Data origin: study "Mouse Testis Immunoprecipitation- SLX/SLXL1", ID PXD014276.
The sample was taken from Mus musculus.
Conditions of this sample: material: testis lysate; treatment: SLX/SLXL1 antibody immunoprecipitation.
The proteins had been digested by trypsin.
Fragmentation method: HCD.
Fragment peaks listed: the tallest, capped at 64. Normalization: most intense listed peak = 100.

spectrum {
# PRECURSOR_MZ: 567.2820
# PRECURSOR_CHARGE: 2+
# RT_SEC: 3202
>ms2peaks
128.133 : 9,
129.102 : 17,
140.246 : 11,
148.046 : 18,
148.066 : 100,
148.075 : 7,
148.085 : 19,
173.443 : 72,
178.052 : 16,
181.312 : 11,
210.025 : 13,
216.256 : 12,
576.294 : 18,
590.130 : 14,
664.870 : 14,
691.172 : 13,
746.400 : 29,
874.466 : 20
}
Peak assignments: y7 746.40, y8 874.47, y5 576.29
Proposed peptide: VC[Carbamidomethyl]QGIGMVNR
Certainty: 90%
Other contenders: -
Modifications: carbamidomethylation on C2
Calculated mass: 1132.5481 Da
Matched intensity: 16%
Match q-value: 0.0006
From protein: Peptidyl-prolyl cis-trans isomerase-like 1 (Ppil1, Q9D0W5)
Protein positions: 132-141
Species: Mus musculus
Neutral mass: 1132.549 Da